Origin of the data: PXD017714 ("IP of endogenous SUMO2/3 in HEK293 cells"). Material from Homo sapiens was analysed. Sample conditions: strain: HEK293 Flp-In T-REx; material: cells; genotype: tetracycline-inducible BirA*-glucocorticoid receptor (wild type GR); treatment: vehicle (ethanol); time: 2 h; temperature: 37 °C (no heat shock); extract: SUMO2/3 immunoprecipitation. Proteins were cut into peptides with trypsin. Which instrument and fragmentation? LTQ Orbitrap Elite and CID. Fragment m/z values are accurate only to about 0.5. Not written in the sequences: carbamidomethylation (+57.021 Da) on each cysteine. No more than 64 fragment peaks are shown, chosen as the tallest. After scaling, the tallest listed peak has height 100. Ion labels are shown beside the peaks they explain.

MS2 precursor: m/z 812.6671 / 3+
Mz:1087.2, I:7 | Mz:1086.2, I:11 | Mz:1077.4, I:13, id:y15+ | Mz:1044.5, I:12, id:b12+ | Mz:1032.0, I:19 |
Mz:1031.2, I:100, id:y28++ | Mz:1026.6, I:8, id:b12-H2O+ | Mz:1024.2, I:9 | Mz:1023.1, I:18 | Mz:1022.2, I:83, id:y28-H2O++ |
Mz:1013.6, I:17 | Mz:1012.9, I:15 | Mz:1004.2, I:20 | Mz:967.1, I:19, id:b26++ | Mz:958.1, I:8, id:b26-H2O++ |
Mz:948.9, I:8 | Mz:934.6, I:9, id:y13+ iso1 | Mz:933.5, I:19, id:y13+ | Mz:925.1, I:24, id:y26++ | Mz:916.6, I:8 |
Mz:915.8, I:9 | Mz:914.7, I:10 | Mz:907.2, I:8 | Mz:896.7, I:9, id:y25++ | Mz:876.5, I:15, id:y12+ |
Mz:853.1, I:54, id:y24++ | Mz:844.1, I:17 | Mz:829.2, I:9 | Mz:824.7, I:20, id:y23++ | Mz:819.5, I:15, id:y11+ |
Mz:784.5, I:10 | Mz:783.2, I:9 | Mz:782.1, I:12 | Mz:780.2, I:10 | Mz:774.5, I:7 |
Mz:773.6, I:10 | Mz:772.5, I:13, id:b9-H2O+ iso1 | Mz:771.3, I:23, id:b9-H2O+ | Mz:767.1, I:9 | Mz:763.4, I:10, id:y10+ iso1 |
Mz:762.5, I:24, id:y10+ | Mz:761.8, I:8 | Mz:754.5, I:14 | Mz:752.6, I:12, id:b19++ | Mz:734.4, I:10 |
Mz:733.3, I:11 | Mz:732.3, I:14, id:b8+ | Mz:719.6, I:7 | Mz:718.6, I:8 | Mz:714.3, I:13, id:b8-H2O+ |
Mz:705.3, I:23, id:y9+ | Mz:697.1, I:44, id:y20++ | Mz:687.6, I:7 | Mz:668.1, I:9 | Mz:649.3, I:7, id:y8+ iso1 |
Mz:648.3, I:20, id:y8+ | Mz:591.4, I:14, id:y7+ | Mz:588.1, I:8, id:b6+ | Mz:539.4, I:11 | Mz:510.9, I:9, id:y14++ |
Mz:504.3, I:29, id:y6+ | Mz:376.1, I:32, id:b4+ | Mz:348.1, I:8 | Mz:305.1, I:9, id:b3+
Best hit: SCGAPDGSGPGTGGGGSGSGGGGGGSGGGSAR [0.99]
PTMs: only the fixed ones; Calculated mass: 2434.9752 Da; Error: +1.7 ppm; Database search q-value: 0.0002; Organism: Homo sapiens; Measured neutral mass: 2434.979 Da